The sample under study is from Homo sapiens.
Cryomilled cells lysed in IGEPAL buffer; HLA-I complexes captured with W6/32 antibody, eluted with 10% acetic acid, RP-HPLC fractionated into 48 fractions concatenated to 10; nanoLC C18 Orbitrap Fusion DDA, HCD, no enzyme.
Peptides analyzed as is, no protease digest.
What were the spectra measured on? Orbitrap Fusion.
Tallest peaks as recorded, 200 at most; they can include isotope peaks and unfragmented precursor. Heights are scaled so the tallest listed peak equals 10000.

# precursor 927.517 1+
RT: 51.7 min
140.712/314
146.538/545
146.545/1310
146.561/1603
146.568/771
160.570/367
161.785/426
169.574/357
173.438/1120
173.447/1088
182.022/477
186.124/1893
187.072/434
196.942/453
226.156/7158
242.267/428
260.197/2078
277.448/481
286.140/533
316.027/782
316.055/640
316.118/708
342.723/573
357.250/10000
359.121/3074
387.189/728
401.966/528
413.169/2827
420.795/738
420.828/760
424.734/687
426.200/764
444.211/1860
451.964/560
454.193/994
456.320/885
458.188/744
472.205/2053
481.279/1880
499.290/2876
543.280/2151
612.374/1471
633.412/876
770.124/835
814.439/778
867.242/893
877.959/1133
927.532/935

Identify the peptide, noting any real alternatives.
GEGDIVPKI (secure, 98%)

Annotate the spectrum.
[(187.072, "b2"), (260.197, "y2"), (286.140, "internal GDI"), (357.250, "y3"), (359.121, "b4"), (444.211, "a5"), (454.193, "b5-H2O"), (456.320, "y4"), (472.205, "b5")]

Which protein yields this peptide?
Kinesin-like protein KIF20A (KIF20A, O95235), residues 393 to 401.

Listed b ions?
b2, b4 and b5.

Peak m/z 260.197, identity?
Ion: y2. m/z: 260.197. Corresponds to the last 2 residues (KI), charge 1+.